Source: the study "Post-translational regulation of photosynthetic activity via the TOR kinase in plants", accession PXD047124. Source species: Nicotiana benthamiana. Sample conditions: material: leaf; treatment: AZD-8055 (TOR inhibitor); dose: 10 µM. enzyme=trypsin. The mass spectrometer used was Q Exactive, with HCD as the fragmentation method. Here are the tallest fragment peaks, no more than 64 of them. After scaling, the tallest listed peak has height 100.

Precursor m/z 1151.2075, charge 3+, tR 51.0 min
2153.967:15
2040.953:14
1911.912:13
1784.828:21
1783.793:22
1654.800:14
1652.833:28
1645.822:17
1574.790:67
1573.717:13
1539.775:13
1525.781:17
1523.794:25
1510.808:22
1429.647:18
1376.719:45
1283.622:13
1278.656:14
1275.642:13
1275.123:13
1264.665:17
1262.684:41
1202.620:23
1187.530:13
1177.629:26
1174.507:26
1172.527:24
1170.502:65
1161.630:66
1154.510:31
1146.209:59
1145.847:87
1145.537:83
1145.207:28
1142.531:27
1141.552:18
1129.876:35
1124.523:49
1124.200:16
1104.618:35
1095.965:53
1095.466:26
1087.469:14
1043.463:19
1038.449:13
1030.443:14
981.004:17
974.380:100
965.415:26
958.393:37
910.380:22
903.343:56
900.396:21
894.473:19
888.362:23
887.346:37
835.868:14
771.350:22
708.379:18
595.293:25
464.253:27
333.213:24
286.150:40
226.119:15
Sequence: (+42.01)-SRPM(+15.99)EEDAPVKNEEEEFNTGPLSVLMMSVK
Confidence in the match: almost certain
Modified residues: acetylation on the N-terminus and oxidation on M4; Measured neutral mass: 3450.601 Da
Labelled peaks:
2153.967:15 "y19"
2040.953:14 "?"
1911.912:13 "?"
1784.828:21 "?"
1783.793:22 "?"
1654.800:14 "?"
1652.833:28 "y15"
1645.822:17 "?"
1574.790:67 "?"
1573.717:13 "?"
1539.775:13 "?"
1525.781:17 "?"
1523.794:25 "y14"
1510.808:22 "?"
1429.647:18 "?"
1376.719:45 "y13"
1283.622:13 "?"
1278.656:14 "?"
1275.642:13 "?"
1275.123:13 "y23++"
1264.665:17 "?"
1262.684:41 "y12"
1202.620:23 "?"
1187.530:13 "?"
1177.629:26 "?"
1174.507:26 "b20++"
1172.527:24 "?"
1170.502:65 "b10"
1161.630:66 "y11"
1154.510:31 "?"
1146.209:59 "?"
1145.847:87 "?"
1145.537:83 "precursor-NH3+++"
1145.207:28 "precursor-H2O+++"
1142.531:27 "?"
1141.552:18 "y20++"
1129.876:35 "precursor-CH4SO+++"
1124.523:49 "?"
1124.200:16 "?"
1104.618:35 "y10"
1095.965:53 "b18++ 13C"
1095.466:26 "b18++"
1087.469:14 "?"
1043.463:19 "?"
1038.449:13 "b17++"
1030.443:14 "?"
981.004:17 "?"
974.380:100 "b8"
965.415:26 "?"
958.393:37 "?"
910.380:22 "?"
903.343:56 "b7"
900.396:21 "b15++"
894.473:19 "y8"
888.362:23 "?"
887.346:37 "?"
835.868:14 "b14++"
771.350:22 "b13++"
708.379:18 "y6"
595.293:25 "y5"
464.253:27 "y4"
333.213:24 "y3"
286.150:40 "b2"
226.119:15 "?"